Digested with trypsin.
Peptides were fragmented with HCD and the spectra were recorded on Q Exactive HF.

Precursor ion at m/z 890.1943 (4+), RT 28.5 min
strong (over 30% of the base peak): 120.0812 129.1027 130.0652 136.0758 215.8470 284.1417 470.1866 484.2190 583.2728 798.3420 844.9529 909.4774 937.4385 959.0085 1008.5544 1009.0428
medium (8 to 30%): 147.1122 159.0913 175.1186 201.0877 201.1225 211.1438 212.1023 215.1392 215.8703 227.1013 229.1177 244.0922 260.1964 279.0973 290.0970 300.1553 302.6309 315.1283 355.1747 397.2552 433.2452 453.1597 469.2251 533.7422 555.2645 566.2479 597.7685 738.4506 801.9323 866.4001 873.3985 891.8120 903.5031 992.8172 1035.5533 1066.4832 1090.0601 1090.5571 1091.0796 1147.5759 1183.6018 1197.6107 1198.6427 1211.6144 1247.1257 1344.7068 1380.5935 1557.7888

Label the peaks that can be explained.
147.1122 -> y1 +K, 260.1964 -> y2 +L, 397.2552 -> y3 +H, 738.4506 -> y7, 1344.7068 -> y12, 844.9529 -> y16²⁺, 909.4774 -> y17²⁺ +E, 959.0085 -> y18²⁺ +V, 1008.5544 -> y19²⁺ +V, 1090.0601 -> y20²⁺ +Y, 1147.5759 -> y21²⁺ +D, 1211.6144 -> y23²⁺ +GA, 1247.1257 -> y24²⁺ +A, 212.1023 -> b2 +NP, 470.1866 -> b4 +EE, 583.2728 -> b5 +I, 866.4001 -> b7 +PW, 937.4385 -> b8 +A, 129.1027 -> y1-H2O, 453.1597 -> b4-NH3, 566.2479 -> b5-NH3, 201.1225 -> int. VE-CO, 211.1438 -> int. IP, 227.1013 -> int. PE, 229.1177 -> int. VE, 244.0922 -> int. GAD, 279.0973 -> int. DY, 315.1283 -> int. AGAD, 355.1747 -> int. PWA, 469.2251 -> int. PEEI, 120.0812 -> immonium F, 136.0758 -> immonium Y, 159.0913 -> immonium W, 1090.5571 -> y20²⁺ 13C

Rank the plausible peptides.
NPEEIPWAQAGADYVVESTGVFTDKDKAAAHLK (prob. 99%)

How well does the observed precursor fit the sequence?
Calculated m/z 890.1941 implies an error of +0.2 ppm.

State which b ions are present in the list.
b2, b4, b5, b7 and b8.

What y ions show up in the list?
y1, y2, y3, y7, y12, y16, y17, y18, y19, y20, y21, y23 and y24.

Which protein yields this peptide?
Glyceraldehyde-3-phosphate dehydrogenase (BRADI_3g14057v3, I1I0L5), residues 83 to 115.